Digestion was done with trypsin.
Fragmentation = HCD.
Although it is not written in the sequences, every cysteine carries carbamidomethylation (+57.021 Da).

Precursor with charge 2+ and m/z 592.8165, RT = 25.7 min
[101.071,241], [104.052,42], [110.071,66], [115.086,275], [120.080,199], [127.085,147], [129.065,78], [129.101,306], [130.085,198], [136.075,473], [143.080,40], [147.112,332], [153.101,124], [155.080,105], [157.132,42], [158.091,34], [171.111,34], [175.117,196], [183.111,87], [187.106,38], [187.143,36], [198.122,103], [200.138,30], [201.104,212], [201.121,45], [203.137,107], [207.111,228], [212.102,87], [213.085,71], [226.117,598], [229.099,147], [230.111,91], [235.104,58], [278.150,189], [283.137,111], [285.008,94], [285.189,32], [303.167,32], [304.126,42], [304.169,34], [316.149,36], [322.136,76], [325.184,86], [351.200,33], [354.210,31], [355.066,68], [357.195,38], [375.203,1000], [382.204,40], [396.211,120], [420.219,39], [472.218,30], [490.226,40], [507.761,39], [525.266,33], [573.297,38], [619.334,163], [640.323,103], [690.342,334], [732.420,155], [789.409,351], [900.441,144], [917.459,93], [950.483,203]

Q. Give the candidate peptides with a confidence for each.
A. LGPQVSLDPMK (0.90)

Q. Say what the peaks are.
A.
y1: 147.112
y2: 278.150
y3: 375.203
y4: 490.226
y6: 690.342
y7: 789.409
y8: 917.459
y9(2+): 507.761
b2: 171.111
y1-H2O: 129.101
y1-NH3: 130.085
y3-H2O: 357.195
y4-H2O: 472.218
y8-NH3: 900.441
b2-H2O: 153.101
internal GPQ: 283.137
internal SLD: 316.149
internal PQV: 325.184
internal GPQV: 382.204
internal PQVSLD: 640.323
Q immonium: 101.071
M immonium: 104.052

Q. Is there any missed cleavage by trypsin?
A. Missed sites: 0.

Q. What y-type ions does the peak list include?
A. y1, y2, y3, y4, y6, y7, y8 and y9.

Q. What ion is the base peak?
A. m/z 375.203 is y3: the last 3 residues (PMK), charge 1+.